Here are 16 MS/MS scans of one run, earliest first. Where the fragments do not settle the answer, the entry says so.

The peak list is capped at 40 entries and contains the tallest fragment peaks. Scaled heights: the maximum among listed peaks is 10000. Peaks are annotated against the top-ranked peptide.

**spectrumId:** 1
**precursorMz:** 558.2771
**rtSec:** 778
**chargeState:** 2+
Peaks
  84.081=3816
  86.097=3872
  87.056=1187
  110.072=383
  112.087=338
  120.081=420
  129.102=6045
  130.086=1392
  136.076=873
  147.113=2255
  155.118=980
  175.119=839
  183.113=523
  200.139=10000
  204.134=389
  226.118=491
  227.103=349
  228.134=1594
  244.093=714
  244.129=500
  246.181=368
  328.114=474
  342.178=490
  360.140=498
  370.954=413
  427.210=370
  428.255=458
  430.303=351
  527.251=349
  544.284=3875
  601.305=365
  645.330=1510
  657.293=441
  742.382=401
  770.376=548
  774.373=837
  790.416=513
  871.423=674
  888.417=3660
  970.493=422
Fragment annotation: y1 at 175.12; y5 at 544.28; y6 at 645.33; y7 at 774.37; y8 at 888.42; b2 at 228.13; b3 at 342.18; a1 at 87.06; a2 at 200.14; int(NE) at 244.09; imm L/I at 86.10; imm R-17 at 112.09
Peptide candidates:
1. (+57.02)-GLNETPSANR, 70%

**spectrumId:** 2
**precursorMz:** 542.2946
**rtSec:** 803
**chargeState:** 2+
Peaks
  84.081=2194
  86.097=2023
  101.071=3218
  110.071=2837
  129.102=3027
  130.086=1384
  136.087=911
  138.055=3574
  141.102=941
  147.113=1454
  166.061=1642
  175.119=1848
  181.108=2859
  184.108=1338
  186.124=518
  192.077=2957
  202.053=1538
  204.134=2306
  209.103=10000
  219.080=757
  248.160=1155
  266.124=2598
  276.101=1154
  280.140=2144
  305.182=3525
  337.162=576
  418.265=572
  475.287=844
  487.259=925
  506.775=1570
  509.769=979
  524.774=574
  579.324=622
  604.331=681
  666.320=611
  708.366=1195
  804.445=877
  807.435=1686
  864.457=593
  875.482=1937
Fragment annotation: y1 at 147.11; y2 at 248.16; y4 at 418.27; y5 at 604.33; y7 at 804.45; y8 at 875.48; y9^2 at 506.78; b2 at 209.10; b3 at 280.14; b6 at 666.32; y1-18 at 129.10; y1-17 at 130.09; a2 at 181.11; imm K-17 at 84.08; imm L/I at 86.10; imm H at 110.07
Peptide candidates:
1. AHATVE(+57.02)GITK, 55%
2. AHATVEGITK(+57.02), 10%
The peaks do not settle the modification site.

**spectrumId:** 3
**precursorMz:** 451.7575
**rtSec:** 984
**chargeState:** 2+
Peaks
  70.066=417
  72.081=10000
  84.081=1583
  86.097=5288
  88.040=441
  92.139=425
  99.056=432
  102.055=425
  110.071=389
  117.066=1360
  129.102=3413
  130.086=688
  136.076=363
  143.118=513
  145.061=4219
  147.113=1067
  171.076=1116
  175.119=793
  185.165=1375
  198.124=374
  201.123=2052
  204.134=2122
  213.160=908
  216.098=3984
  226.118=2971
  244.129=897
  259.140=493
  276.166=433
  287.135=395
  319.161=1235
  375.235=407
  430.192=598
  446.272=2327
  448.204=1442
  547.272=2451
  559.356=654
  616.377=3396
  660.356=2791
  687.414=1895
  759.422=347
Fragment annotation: y1 at 175.12; y2 at 276.17; y3 at 375.24; y4 at 446.27; y5 at 559.36; y6 at 616.38; y7 at 687.41; b2 at 145.06; b3 at 216.10; b4 at 287.14; y2-17 at 259.14; a2 at 117.07; int(VT) at 201.12; imm V at 72.08; imm L/I at 86.10
Peptide candidates:
1. SGAAGIAVTR, 99%

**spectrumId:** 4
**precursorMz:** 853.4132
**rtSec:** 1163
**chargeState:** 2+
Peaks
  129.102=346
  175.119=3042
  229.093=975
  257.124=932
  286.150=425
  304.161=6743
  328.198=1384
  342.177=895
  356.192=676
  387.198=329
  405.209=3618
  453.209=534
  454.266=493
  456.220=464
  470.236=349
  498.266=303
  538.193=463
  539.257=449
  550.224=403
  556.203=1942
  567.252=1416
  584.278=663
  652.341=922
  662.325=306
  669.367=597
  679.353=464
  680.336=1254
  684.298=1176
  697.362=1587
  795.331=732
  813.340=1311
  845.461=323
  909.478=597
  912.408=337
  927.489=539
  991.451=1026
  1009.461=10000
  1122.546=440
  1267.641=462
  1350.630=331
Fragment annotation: y1 at 175.12; y2 at 304.16; y3 at 405.21; y4 at 556.20; y5 at 684.30; y6 at 813.34; y7 at 912.41; y8 at 1009.46; y9 at 1122.55; y11 at 1350.63; b4 at 257.12; b5 at 356.19; b6 at 470.24; b7 at 584.28; b8 at 697.36; y2-18 at 286.15; y3-18 at 387.20; y4-18 at 538.19; y6-18 at 795.33; y8-18 at 991.45; b6-17 at 453.21; b7-17 at 567.25; b8-18 at 679.35; b8-17 at 680.34; a5 at 328.20; a8 at 669.37; int(NN) at 229.09; int(NNI) at 342.18; int(PVEK) at 454.27
Peptide candidates:
1. AGAGVNNIPVEKC(+47.98)TER, 90%

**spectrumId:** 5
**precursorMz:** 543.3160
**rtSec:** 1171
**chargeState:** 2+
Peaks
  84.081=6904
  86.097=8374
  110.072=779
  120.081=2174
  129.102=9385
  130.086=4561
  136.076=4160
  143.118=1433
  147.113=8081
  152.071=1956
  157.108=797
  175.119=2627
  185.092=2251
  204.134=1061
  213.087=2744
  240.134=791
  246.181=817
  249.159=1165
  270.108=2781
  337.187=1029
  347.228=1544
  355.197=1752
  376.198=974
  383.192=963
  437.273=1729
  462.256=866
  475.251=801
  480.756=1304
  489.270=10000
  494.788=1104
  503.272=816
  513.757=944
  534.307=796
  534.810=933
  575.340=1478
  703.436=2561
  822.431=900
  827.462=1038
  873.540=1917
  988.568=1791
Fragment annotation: y1 at 147.11; y2 at 246.18; y3 at 347.23; y4 at 462.26; y5 at 575.34; y6 at 703.44; y8 at 873.54; y8^2 at 437.27; y9 at 988.57; y9^2 at 494.79; b2 at 213.09; b3 at 270.11; b4 at 383.19; y1-18 at 129.10; y1-17 at 130.09; b8-18 at 822.43; a2 at 185.09; a4 at 355.20; prec-18^2 at 534.31; imm K-17 at 84.08; imm L/I at 86.10; prec-18^2 M+1 at 534.81
Peptide candidates:
1. PDGIKLDTVK, 99%

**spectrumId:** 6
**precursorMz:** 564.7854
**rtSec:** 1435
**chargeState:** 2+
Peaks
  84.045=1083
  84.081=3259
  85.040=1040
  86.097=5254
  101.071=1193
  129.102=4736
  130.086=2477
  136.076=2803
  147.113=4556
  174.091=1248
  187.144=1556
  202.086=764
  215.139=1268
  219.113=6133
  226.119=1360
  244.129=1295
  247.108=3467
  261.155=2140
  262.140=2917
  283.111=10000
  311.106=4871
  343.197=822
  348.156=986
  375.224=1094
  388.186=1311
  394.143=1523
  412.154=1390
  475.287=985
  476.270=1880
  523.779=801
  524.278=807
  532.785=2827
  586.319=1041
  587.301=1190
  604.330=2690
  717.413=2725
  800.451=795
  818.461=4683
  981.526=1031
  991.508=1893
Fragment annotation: y1 at 147.11; y2 at 262.14; y3 at 375.22; y4 at 476.27; y5 at 604.33; y6 at 717.41; y7 at 818.46; y8 at 981.53; b2 at 311.11; b3 at 412.15; y1-18 at 129.10; y1-17 at 130.09; y2-18 at 244.13; y5-18 at 586.32; y5-17 at 587.30; y7-18 at 800.45; b2-64 at 247.11; b3-64 at 348.16; b3-18 at 394.14; a2 at 283.11; prec-64^2 at 532.79; int(TI-28) at 187.14; int(TI) at 215.14; int(TIQ) at 343.20; imm Q-17 at 84.05; imm K-17 at 84.08; imm L/I at 86.10; imm Q at 101.07; imm Y at 136.08
Peptide candidates:
1. M(+15.99)YTIQTLN(+0.98)K, 95%

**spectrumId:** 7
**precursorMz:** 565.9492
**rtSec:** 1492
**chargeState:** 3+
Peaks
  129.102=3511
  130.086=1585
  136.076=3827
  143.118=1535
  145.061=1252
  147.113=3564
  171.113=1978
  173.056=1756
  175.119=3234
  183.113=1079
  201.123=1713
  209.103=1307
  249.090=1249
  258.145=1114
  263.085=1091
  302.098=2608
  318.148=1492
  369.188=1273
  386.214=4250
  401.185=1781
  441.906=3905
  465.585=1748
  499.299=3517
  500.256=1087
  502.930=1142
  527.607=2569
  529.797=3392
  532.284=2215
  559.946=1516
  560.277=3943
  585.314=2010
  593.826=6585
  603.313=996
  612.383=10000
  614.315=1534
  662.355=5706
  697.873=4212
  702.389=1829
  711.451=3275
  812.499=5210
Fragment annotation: y1 at 175.12; y8^2 at 529.80; y9^2 at 593.83; y10^2 at 662.36; y11^2 at 697.87; y11^3 at 465.59; y13^3 at 527.61; b2 at 173.06; b3 at 302.10; y4-17 at 614.32; y9-17^2 at 585.31; a2 at 145.06; prec-18^3 at 559.95; prec-17^3 at 560.28
Peptide candidates:
1. N(+0.98)GEAHQLNSLWNRR, 90%

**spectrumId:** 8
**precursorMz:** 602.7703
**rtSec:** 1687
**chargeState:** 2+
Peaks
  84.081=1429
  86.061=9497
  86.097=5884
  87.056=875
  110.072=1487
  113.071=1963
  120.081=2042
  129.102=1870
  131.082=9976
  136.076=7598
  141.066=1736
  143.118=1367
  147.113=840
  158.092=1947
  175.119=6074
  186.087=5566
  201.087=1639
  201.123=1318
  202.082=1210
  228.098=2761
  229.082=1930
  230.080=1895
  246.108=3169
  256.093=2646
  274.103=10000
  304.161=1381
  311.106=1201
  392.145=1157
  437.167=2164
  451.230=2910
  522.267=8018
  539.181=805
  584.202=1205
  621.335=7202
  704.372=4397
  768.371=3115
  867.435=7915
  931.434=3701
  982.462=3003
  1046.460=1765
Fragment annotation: y1 at 175.12; y2 at 304.16; y3 at 451.23; y4 at 522.27; y5 at 621.34; y6 at 768.37; y7 at 931.43; y8 at 1046.46; b2 at 274.10; b3 at 437.17; b4 at 584.20; y1-17 at 158.09; y6-64 at 704.37; y7-64 at 867.44; y8-64 at 982.46; b2-18 at 256.09; a1 at 131.08; a2 at 246.11; int(YM(+15.99)) at 311.11; imm F at 120.08; imm Y at 136.08
Peptide candidates:
1. (+57.02)-TDYM(+15.99)VAFER, 90%

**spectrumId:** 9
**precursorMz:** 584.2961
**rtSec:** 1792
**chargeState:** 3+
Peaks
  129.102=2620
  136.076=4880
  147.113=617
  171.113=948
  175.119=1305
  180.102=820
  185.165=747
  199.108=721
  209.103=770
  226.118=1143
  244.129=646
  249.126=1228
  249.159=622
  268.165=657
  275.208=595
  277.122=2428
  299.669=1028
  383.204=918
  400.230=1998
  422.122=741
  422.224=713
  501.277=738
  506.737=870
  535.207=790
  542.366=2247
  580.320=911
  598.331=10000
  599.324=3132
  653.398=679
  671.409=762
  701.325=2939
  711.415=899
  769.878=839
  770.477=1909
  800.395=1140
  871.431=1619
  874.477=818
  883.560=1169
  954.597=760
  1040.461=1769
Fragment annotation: y1 at 175.12; y3 at 400.23; y4 at 501.28; y5 at 598.33; y5^2 at 299.67; y6 at 711.42; y7 at 874.48; b2 at 277.12; b4 at 535.21; b8 at 1040.46; y3-17 at 383.20; y5-18 at 580.32; a2 at 249.13; int(PT-28) at 171.11; int(PT) at 199.11; int(PQ) at 226.12; int(DK) at 244.13; int(M(+31.99)EE) at 422.12; imm Y at 136.08
Peptide candidates:
1. LM(+31.99)EEVDKYIPTPQR, 90%

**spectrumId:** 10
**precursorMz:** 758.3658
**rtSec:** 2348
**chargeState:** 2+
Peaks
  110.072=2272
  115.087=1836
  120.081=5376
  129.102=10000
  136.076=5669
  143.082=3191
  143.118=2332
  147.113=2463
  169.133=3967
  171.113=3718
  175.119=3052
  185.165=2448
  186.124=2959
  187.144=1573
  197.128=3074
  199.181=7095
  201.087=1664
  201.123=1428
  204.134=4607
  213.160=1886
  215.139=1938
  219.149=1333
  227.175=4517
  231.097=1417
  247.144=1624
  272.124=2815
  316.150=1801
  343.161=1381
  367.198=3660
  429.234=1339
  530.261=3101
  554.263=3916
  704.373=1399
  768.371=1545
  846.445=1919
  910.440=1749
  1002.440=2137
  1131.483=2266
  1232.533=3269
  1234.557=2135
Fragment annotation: y1 at 175.12; y7 at 910.44; b2 at 143.08; b3 at 272.12; b4 at 343.16; y7-64 at 846.45; a2 at 115.09; imm F at 120.08; imm Y at 136.08
Peptide candidates:
1. AAEAYVEQFM(+15.99)ALR picked at isotope +1, 30%

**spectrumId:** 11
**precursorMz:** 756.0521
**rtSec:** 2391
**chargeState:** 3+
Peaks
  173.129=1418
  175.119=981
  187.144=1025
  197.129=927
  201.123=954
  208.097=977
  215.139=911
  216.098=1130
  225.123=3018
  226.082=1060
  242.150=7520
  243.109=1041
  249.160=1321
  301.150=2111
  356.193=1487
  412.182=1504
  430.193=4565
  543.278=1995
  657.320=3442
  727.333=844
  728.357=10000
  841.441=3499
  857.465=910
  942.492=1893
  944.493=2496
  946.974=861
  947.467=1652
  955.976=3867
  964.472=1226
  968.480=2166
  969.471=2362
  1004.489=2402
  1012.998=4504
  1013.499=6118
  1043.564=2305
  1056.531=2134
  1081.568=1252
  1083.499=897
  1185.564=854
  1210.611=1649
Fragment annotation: y3 at 301.15; y4 at 430.19; y5 at 543.28; y6 at 657.32; y7 at 728.36; y8 at 841.44; y9 at 942.49; y10 at 1056.53; y11 at 1185.56; y17^2 at 955.98; y18^2 at 1013.00; b2 at 242.15; b3 at 356.19; b8 at 968.48; b9 at 1081.57; b10 at 1210.61; y4-18 at 412.18; y17-18^2 at 946.97; y17-17^2 at 947.47; y18-17^2 at 1004.49; b2-17 at 225.12; int(TI-28) at 187.14; int(TI-18) at 197.13; int(TI) at 215.14; int(NT) at 216.10; int(QN) at 243.11; y18^2 M+1 at 1013.50
Peptide candidates:
1. LQNPTREELENTIANIEN(-17.03)GK, 75%

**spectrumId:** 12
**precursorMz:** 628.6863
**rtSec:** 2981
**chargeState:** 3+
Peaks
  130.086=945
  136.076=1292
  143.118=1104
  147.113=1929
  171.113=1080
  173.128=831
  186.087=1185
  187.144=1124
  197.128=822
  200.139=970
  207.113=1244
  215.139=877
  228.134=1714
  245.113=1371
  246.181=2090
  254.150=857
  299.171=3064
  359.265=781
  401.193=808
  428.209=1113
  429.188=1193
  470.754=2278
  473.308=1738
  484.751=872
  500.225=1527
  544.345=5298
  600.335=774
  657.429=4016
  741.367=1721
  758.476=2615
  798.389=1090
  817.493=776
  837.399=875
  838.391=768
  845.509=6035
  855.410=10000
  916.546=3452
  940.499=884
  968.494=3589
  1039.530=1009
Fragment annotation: y1 at 147.11; y2 at 246.18; y3 at 359.27; y4 at 473.31; y5 at 544.35; y6 at 657.43; y7 at 758.48; y8 at 845.51; y9 at 916.55; b4 at 429.19; b5 at 500.23; b7 at 741.37; b8 at 798.39; b9 at 855.41; b9^2 at 428.21; b10 at 968.49; b10^2 at 484.75; b11 at 1039.53; y1-17 at 130.09; b9-18 at 837.40; b9-17 at 838.39; a2 at 207.11; a4 at 401.19; a10 at 940.50; int(LG-28) at 143.12; int(LG) at 171.11; int(AN) at 186.09; int(TL-28) at 187.14; int(TL-18) at 197.13; int(NI-28) at 200.14; int(TL) at 215.14; int(NI) at 228.13; int(QLG) at 299.17
Peptide candidates:
1. SFGHAQLGGLASTLANIVK, 99%

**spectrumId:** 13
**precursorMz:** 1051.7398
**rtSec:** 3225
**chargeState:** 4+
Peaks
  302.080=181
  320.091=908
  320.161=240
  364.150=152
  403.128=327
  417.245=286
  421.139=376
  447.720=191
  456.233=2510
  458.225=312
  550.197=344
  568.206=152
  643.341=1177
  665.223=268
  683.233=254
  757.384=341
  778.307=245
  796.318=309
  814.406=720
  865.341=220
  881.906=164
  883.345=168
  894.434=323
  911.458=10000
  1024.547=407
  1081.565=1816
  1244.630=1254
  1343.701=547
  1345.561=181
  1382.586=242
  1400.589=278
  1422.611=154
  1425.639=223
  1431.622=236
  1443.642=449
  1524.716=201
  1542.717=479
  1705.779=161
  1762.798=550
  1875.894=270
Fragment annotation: y3 at 417.25; y5 at 643.34; y6 at 757.38; y7 at 814.41; y8 at 911.46; y8^2 at 456.23; y9 at 1024.55; y10 at 1081.57; y11 at 1244.63; y12 at 1343.70; b3 at 320.09; b4 at 421.14; b5 at 568.21; b6 at 683.23; b7 at 796.32; b8 at 883.35; y8-17 at 894.43; y8-17^2 at 447.72; b3-18 at 302.08; b4-18 at 403.13; b5-18 at 550.20; b6-18 at 665.22; b7-18 at 778.31; b8-18 at 865.34; b12-18 at 1400.59; b24-17^2 at 1422.61; int(VYG) at 320.16; int(TFD) at 364.15
Peptide candidates:
1. N(+0.98)GM(+15.99)TFDLSWYSVPKEEEDKEEETVVYGIPGNPELER, 90%

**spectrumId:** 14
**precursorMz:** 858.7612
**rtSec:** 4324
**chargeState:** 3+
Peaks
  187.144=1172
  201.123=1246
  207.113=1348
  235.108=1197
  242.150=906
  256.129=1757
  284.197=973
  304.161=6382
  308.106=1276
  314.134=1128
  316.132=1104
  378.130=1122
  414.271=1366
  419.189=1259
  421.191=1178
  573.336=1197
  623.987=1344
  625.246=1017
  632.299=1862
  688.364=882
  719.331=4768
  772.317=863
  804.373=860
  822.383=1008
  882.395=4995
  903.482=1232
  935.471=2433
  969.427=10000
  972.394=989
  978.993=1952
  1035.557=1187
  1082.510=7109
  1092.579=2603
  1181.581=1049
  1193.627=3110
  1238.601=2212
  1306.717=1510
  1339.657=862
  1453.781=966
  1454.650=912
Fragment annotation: y2 at 304.16; y3 at 419.19; y5 at 632.30; y6 at 719.33; y7 at 882.40; y8 at 969.43; y9 at 1082.51; y10 at 1181.58; y11 at 1238.60; y12 at 1339.66; b8 at 822.38; b9 at 935.47; b3-18 at 256.13; b8-18 at 804.37; int(LS) at 201.12; int(LAG) at 242.15; int(GLL) at 284.20; int(C(+57.02)F) at 308.11; int(C(+57.02)FL) at 421.19
Peptide candidates:
1. SSVC(+57.02)FLAGLLADTGVLSYSNVDER picked at isotope +1, 99%

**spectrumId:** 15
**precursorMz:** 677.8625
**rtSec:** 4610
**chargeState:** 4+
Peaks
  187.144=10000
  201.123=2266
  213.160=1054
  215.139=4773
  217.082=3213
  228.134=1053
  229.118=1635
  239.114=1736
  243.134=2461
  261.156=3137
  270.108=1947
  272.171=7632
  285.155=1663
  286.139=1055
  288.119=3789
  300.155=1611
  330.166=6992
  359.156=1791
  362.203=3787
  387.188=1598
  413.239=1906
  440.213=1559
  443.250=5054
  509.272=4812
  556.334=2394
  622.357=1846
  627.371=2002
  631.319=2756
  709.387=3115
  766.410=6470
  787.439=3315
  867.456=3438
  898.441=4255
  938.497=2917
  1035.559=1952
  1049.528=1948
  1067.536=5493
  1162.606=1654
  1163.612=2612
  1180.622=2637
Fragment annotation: y2 at 261.16; y3 at 362.20; y4 at 509.27; y5 at 622.36; y6 at 709.39; y7 at 766.41; y8 at 867.46; y9 at 938.50; y10 at 1067.54; y11 at 1180.62; b2 at 215.14; b3 at 330.17; b4 at 443.25; b5 at 556.33; b6 at 627.37; y10-18 at 1049.53; y11-18 at 1162.61; a2 at 187.14; int(SI) at 201.12; int(VL) at 213.16; int(SE) at 217.08; int(NL) at 228.13; int(LD) at 229.12; int(LE) at 243.13; int(ASE-18) at 270.11; int(ASE) at 288.12; int(EAV) at 300.16; int(ASEA) at 359.16; int(SEAV) at 387.19; int(DLIA) at 413.24; y11-18 M+1 at 1163.61
Peptide candidates:
1. TLDLIASENLASEAVLEATGSIFTNK picked at isotope +1, 98%

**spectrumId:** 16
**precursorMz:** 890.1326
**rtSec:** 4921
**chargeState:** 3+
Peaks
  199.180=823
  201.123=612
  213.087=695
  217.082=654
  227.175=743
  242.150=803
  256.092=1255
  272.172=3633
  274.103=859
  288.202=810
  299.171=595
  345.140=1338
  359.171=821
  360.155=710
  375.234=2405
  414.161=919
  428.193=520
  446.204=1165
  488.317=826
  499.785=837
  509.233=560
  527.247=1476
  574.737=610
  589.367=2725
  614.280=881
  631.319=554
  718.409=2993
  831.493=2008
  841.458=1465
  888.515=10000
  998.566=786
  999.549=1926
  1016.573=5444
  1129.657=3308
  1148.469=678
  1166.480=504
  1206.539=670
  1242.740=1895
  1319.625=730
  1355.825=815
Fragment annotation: y2 at 288.20; y3 at 375.23; y4 at 488.32; y5 at 589.37; y6 at 718.41; y7 at 831.49; y8 at 888.52; y9 at 1016.57; y10 at 1129.66; y11 at 1242.74; y12 at 1355.83; b2 at 217.08; b3 at 274.10; b4 at 345.14; b11 at 1166.48; y9-18 at 998.57; y9-17 at 999.55; y9-18^2 at 499.79; b3-18 at 256.09; b11-18 at 1148.47; int(LL-28) at 199.18; int(IS) at 201.12; int(LL) at 227.18; int(LQ) at 242.15; int(LQG) at 299.17
Peptide candidates:
1. DTGAC(+57.02)ISP(+15.99)FNSFLLLQGLETLSLR, 70%

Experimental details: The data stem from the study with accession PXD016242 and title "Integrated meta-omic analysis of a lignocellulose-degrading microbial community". Sample conditions: organism: SEM1b microbial consortium (Ruminiclostridium thermocellum, Coprothermobacter proteolyticus, Methanothermobacter thermautotrophicus and others); material: cells from culture; medium: spruce cellulose medium; time: 23 h. Digestion: trypsin. Instrument and fragmentation method: Q Exactive, HCD.